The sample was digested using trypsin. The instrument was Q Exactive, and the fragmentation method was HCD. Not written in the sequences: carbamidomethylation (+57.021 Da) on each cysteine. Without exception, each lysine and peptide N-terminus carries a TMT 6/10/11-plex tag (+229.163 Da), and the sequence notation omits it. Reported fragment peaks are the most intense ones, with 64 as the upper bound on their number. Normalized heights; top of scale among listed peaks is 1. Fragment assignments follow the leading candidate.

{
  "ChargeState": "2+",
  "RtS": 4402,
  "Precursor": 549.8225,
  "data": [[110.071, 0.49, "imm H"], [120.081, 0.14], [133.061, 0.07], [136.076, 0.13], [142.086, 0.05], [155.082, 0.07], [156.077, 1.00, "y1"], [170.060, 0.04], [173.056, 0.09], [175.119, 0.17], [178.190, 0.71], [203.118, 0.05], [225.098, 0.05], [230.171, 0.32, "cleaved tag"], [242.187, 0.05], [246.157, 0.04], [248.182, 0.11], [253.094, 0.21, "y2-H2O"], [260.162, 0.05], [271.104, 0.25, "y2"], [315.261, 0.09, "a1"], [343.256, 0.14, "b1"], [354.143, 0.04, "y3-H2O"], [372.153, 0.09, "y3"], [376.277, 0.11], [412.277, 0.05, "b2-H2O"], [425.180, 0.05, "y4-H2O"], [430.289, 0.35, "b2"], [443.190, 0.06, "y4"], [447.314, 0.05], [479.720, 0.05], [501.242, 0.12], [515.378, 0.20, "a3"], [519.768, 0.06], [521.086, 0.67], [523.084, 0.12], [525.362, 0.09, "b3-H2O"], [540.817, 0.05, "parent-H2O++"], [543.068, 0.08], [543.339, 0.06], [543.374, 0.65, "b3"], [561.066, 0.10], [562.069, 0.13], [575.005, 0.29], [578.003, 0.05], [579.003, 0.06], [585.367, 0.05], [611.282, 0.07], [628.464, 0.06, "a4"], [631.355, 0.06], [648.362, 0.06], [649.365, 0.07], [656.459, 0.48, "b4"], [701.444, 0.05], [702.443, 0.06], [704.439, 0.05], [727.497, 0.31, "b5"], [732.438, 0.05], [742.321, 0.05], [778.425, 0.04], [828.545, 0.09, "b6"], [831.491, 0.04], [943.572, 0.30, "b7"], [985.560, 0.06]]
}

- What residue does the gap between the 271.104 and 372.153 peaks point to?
  The residue matching the gap of 101.049 is threonine (T), residue mass 101.048.

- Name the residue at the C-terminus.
  Histidine, i.e. H.

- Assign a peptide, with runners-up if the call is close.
  LSIIATDH
Match probability: 99%

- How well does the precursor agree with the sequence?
  Error in ppm: +1.9 (calculated m/z 549.8215).

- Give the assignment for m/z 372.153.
  m/z 372.153 corresponds to y3, i.e. the last 3 residues (TDH), charge 1+.

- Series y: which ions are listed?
  y1, y2, y3 and y4.

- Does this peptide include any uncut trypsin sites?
  None.